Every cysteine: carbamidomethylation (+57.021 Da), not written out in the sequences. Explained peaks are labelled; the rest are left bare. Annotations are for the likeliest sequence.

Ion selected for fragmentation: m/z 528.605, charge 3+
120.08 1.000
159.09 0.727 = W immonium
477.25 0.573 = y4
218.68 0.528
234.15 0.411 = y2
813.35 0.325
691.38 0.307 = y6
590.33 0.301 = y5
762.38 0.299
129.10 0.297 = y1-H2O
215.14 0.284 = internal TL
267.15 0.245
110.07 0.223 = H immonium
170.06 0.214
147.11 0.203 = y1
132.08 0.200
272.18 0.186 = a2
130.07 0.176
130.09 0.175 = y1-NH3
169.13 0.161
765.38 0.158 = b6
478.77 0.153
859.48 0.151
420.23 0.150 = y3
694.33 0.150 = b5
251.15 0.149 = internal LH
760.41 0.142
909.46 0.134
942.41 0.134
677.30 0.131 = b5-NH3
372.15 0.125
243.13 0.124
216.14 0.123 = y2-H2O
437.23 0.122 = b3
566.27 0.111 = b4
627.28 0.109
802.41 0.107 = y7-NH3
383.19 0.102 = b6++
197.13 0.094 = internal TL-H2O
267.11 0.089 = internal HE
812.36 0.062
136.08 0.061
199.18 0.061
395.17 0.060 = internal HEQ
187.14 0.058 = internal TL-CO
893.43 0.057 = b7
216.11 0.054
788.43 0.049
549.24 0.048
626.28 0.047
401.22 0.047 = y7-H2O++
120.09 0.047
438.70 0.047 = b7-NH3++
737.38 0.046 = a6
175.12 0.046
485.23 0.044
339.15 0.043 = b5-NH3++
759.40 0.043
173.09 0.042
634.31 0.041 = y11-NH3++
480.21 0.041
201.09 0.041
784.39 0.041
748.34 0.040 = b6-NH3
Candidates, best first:
1. WLHEQAQTLGWSK 0.99
Calculated mass: 1582.7892 Da
Matched intensity: 53%
Bonds covered: 10 of 12
Protein match: Elongation factor Ts, mitochondrial (mEFTs, Q9VJC7)
Protein positions: 63-75
Species: Drosophila melanogaster
Order taken from the database: W1-H3

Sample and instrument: Sampled organism(s): Drosophila melanogaster. Recorded for this sample: material: flight muscle. The protein sample was treated with trypsin for digestion. Mass spectrometer: Q Exactive HF. Fragmentation method: HCD.